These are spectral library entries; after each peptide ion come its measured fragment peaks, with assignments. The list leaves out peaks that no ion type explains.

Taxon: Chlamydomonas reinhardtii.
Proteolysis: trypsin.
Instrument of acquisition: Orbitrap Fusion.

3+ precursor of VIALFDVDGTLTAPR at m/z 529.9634
> 120.081 / 1894 (Imm-F)
> 185.165 / 10000 (a2)
> 213.158 / 4064 (b2)
> 255.144 / 2040 (y2-NH3)
> 272.171 / 2196 (y2)
> 284.197 / 3886 (b3)
> 343.207 / 2540 (y3)
> 444.254 / 8579 (y4)
> 557.337 / 5150 (y5)
> 715.407 / 2401 (y7)
> 830.428 / 4159 (y8)
Confidence in the match: 99%

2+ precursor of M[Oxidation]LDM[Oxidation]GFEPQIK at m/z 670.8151
> 147.113 / 2009 (y1)
> 233.132 / 8540 (a2)
> 261.127 / 2666 (b2)
> 376.152 / 3035 (b3)
> 485.308 / 10000 (y4)
> 638.815 / 4495 (p-CH4SO^2)
> 818.442 / 5112 (y7)
> 1080.502 / 3892 (y9)
Confidence in the match: 99%

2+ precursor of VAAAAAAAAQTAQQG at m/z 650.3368
> 171.113 / 5063 (b2)
> 186.087 / 8501 (y2-H2O)
> 187.071 / 4966 (y2-NH3)
> 204.098 / 4697 (y2)
> 242.150 / 4993 (b3)
> 285.155 / 5298 (int AAAA)
> 313.187 / 6851 (b4)
> 315.128 / 5049 (y3-NH3)
> 332.156 / 5293 (y3)
> 384.224 / 7676 (b5)
> 455.261 / 10000 (b6)
> 526.298 / 6968 (b7)
Confidence in the match: 99%

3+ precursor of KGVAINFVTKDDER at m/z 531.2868
> 120.081 / 3347 (Imm-F)
> 228.134 / 2082 (int IN)
> 230.150 / 1582 (int TK)
> 304.162 / 8534 (y2)
> 382.182 / 1415 (y6^2)
> 525.611 / 3318 (p-NH3^3)
> 534.216 / 1510 (y4)
> 583.356 / 1887 (b6)
> 644.848 / 3067 (b12^2)
> 662.310 / 2077 (y5)
> 730.427 / 2298 (b7)
> 732.379 / 4206 (y13^2)
> 763.357 / 10000 (y6)
> 862.429 / 1863 (y7)
> 1009.496 / 1883 (y8)
> 1123.539 / 1758 (y9)
Confidence in the match: 99%

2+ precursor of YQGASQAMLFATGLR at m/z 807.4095
> 136.076 / 5996 (Imm-Y)
> 292.129 / 5435 (b2)
> 345.225 / 2266 (y3)
> 349.151 / 3066 (b3)
> 420.188 / 3457 (b4)
> 517.309 / 3347 (y5)
> 664.378 / 5630 (y6)
> 777.461 / 3860 (y7)
> 908.500 / 3381 (y8)
> 979.540 / 6357 (y9)
> 1107.596 / 2213 (y10)
> 1194.627 / 7949 (y11)
> 1265.667 / 2798 (y12)
> 1322.690 / 10000 (y13)
Confidence in the match: 99%